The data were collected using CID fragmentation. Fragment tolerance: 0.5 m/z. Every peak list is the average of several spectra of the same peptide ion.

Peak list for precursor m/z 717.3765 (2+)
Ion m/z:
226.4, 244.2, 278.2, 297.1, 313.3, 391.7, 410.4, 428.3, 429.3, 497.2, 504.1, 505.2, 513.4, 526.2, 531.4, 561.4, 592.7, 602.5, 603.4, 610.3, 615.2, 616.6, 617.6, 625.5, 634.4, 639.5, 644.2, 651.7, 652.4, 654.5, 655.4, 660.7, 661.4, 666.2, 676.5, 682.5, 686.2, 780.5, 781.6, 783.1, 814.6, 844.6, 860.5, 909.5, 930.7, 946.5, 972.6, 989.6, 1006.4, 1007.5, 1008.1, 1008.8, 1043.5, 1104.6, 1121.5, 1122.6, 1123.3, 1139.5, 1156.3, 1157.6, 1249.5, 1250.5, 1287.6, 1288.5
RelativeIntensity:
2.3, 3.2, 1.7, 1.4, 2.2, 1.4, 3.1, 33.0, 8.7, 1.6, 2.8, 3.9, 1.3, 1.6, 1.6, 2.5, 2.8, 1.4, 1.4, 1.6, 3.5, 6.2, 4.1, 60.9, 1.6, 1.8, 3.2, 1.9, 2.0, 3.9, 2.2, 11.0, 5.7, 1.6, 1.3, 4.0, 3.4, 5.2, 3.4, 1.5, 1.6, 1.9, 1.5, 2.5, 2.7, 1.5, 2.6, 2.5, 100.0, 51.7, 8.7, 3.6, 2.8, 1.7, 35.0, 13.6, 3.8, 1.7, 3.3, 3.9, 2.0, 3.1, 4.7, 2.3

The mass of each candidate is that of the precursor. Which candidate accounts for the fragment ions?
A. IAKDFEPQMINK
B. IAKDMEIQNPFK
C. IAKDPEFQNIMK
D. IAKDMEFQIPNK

C = IAKDPEFQNIMK. Matched b and y fragment ions: 12 for A, 14 for B, 19 for C and 11 for D.

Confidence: near certain
Fragment matches:
  505.2 y4
  780.5 y6
  909.5 y7
  1006.4 y8
  1121.5 y9
  561.4 y9(2+)
  625.5 y10(2+)
  660.7 y11(2+)
  313.3 b3
  428.3 b4
  654.5 b6
  1043.5 b9
  1287.6 b11
  615.2 y5-H2O
  410.4 b4-H2O
  429.3 b4 iso1
  655.4 b6 iso1
  781.6 y6 iso1
  1007.5 y8 iso1
  1122.6 y9 iso1
  1288.5 b11 iso1